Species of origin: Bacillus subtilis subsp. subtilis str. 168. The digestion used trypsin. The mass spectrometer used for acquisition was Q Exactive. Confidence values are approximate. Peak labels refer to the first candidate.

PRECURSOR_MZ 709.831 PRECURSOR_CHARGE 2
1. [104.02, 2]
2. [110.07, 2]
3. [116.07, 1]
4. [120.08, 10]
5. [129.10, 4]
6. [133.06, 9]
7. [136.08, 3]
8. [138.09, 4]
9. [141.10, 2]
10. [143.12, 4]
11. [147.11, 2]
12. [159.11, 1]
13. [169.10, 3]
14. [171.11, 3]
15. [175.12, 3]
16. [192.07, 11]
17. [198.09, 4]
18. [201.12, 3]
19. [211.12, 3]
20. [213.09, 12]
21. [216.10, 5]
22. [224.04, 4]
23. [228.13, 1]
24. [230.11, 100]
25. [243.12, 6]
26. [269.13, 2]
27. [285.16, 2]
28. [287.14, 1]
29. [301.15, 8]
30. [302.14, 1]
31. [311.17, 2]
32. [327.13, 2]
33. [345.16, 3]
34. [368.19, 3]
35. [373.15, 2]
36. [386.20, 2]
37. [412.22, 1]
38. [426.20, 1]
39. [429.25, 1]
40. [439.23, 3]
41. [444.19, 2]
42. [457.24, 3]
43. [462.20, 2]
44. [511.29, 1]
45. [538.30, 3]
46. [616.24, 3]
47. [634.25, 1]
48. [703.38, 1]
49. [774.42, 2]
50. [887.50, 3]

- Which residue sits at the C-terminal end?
  Asparagine, N.

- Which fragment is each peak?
  133.06 (y1), 230.11 (y2), 301.15 (y3), 171.11 (b2), 285.16 (b3), 386.20 (b4), 457.24 (b5), 213.09 (y2-NH3), 368.19 (b4-H2O), 439.23 (b5-H2O), 538.30 (b6-H2O), 143.12 (a2), 429.25 (a5), 141.10 (internal-AP-CO), 169.10 (internal-AP), 198.09 (internal-NT-H2O), 216.10 (internal-NT), 228.13 (internal-LN), 269.13 (internal-NTA-H2O), 287.14 (internal-NTA), 120.08 (Imm-F)

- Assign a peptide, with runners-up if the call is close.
  GLNTAVGDEGGFAPN, probability 0.99

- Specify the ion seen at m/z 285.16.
  The identity of the m/z 285.16 peak is b3: the first 3 residues (GLN), charge 1+.

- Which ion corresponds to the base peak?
  Ion y2 is the peak at m/z 230.11: the last 2 residues (PN), charge 1+.

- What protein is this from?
  Enolase (eno, P37869), residues 197 to 211.

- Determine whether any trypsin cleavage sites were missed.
  Zero.